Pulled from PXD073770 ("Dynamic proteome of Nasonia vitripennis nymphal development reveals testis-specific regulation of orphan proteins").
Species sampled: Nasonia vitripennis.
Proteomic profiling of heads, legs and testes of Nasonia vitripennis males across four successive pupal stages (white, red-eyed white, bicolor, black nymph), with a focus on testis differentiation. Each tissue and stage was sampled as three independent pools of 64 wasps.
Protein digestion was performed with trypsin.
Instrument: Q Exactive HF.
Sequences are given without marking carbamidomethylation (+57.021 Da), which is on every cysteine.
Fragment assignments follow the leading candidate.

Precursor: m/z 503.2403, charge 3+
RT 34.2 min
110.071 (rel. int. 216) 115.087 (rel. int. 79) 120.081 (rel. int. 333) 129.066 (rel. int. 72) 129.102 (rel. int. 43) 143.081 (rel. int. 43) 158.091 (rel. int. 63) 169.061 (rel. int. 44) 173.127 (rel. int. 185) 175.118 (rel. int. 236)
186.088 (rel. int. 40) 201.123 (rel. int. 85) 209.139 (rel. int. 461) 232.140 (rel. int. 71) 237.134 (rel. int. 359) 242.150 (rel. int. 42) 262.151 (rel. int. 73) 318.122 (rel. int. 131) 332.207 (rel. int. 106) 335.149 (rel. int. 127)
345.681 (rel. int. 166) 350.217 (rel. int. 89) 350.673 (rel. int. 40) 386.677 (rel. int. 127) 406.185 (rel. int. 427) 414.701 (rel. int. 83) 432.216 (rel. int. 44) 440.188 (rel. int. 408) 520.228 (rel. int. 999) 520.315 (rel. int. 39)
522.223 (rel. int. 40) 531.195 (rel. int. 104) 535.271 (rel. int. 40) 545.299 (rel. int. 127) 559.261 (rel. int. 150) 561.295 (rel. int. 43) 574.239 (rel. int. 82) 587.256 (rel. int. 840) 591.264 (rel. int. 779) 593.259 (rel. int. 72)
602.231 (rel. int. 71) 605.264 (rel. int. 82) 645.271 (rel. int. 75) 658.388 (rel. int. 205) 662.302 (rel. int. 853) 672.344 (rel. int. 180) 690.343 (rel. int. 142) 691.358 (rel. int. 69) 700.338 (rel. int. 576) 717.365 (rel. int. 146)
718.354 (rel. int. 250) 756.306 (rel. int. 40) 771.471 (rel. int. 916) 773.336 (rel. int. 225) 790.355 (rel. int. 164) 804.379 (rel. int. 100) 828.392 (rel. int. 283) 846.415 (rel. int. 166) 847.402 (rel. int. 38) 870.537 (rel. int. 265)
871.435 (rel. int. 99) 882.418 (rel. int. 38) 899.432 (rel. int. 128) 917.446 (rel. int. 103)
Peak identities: 175.118 -> y1, 335.149 -> y2, 406.185 -> y3, 520.228 -> y4, 591.264 -> y5, 662.302 -> y6, 790.355 -> y7, 605.264 -> b5, 718.354 -> b6, 846.415 -> b7, 917.446 -> b8, 158.091 -> y1-NH3, 318.122 -> y2-NH3, 574.239 -> y5-NH3, 645.271 -> y6-NH3, 773.336 -> y7-NH3, 169.061 -> b2-H2O, 440.188 -> b4-H2O, 587.256 -> b5-H2O, 700.338 -> b6-H2O, 350.673 -> b6-H2O^2+, 828.392 -> b7-H2O, 414.701 -> b7-H2O^2+, 899.432 -> b8-H2O, 115.087 -> int AA-CO, 143.081 -> int AA, 186.088 -> int AN, 242.150 -> int LQ, 120.081 -> immonium F
Leading candidate: EGDRFLQAANACR
P(correct): 99%
Lower-ranked matches: none in contention
Modifications: only the fixed ones | Molecular formula: C61H98N22O21S | Matched intensity: 61% | Bonds covered: 8 of 12 | Observed mass: 1506.699 Da | Order not fixed by the main ion series: E1-F5